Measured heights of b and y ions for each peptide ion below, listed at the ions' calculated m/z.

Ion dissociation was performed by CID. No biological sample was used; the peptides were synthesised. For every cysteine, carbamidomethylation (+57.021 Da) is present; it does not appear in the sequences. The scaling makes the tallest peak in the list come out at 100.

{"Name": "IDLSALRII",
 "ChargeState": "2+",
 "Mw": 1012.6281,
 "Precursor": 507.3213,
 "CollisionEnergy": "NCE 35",
 "mzs": [229.118, 245.186, 342.202, 385.232, 393.266, 401.287, 429.234, 441.774, 450.779, 500.271, 514.371, 585.408, 613.356, 672.440, 769.457, 785.524, 882.541, 900.551],
 "intensities": [44, 24, 26, 35, 47, 53, 68, 88, 15, 29, 82, 82, 24, 94, 71, 100, 71, 12],
 "ion": ["b2", "y2", "b3", "b7 2+", "y7 2+", "y3", "b4", "b8 2+", "y8 2+", "b5", "y4", "y5", "b6", "y6", "b7", "y7", "b8", "y8"]}

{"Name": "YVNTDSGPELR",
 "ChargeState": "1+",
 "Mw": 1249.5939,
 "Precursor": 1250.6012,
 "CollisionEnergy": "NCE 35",
 "mzs": [514.298, 571.320, 658.352, 773.379, 874.427, 963.405, 988.469, 1076.490, 1087.538],
 "intensities": [3, 4, 100, 3, 3, 1, 3, 2, 1],
 "ion": ["y4", "y5", "y6", "y7", "y8", "b9", "y9", "b10", "y10"]}

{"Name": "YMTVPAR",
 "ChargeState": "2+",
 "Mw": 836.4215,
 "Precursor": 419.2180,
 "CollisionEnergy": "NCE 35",
 "mzs": [295.111, 343.209, 396.159, 442.277, 495.227, 543.325, 674.365],
 "intensities": [44, 17, 8, 10, 6, 100, 2],
 "ion": ["b2", "y3", "b3", "y4", "b4", "y5", "y6"]}

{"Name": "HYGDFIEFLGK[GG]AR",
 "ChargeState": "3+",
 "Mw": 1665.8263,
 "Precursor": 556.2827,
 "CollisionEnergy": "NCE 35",
 "mzs": [175.119, 246.156, 273.161, 301.130, 329.703, 367.169, 403.238, 431.690, 467.759, 473.178, 488.294, 505.224, 524.301, 545.315, 590.277, 597.835, 620.246, 655.349, 658.399, 683.859, 711.346, 733.330, 746.865, 765.391, 805.468, 862.373, 934.510, 1009.441, 1122.526],
 "intensities": [2, 6, 3, 2, 7, 3, 12, 10, 5, 2, 11, 28, 2, 100, 4, 2, 11, 2, 18, 2, 5, 13, 3, 4, 10, 36, 3, 20, 2],
 "ion": ["y1", "y2", "y4 2+", "b2", "y5 2+", "b6 2+", "y6 2+", "b7 2+", "y7 2+", "b4", "y3", "b8 2+", "y8 2+", "y4", "b10 2+", "y9 2+", "b5", "y10 2+", "y5", "y11 2+", "b11 2+", "b6", "b12 2+", "y12 2+", "y6", "b7", "y7", "b8", "b9"]}

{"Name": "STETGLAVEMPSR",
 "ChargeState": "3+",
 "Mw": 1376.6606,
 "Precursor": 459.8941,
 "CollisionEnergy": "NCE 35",
 "mzs": [175.119, 180.106, 189.087, 245.626, 262.151, 310.147, 318.130, 359.204, 395.200, 419.177, 451.742, 480.253, 490.244, 530.776, 589.283, 595.298, 619.287, 645.822, 660.320, 718.355, 759.388, 789.392, 888.431, 902.476, 1019.471],
 "intensities": [4, 10, 2, 16, 5, 13, 2, 100, 11, 5, 54, 2, 36, 1, 6, 8, 42, 1, 34, 4, 6, 3, 9, 2, 2],
 "ion": ["y1", "y3 2+", "b2", "y4 2+", "y2", "y5 2+", "b3", "y3", "y7 2+", "b4", "y8 2+", "y9 2+", "y4", "y10 2+", "b6", "y11 2+", "y5", "y12 2+", "b7", "y6", "b8", "y7", "b9", "y8", "b10"]}

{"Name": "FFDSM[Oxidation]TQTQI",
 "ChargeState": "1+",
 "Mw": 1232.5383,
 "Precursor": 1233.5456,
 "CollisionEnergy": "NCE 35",
 "mzs": [590.314, 644.238, 737.350, 745.286, 824.382, 873.345, 939.409, 974.392, 1086.477, 1102.451],
 "intensities": [8, 6, 7, 13, 5, 39, 11, 24, 3, 100],
 "ion": ["y5", "b5", "y6", "b6", "y7", "b7", "y8", "b8", "y9", "b9"]}

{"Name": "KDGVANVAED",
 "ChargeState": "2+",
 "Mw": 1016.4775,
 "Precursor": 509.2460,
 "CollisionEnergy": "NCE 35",
 "mzs": [244.129, 263.087, 334.124, 342.687, 378.206, 400.219, 433.193, 442.727, 471.256, 547.236, 585.299, 618.273, 684.367, 755.405, 884.447],
 "intensities": [4, 24, 22, 4, 11, 19, 20, 80, 20, 11, 19, 15, 46, 100, 51],
 "ion": ["b2", "y2", "y3", "b7 2+", "b8 2+", "b4", "y4", "b9 2+", "b5", "y5", "b6", "y6", "b7", "b8", "b9"]}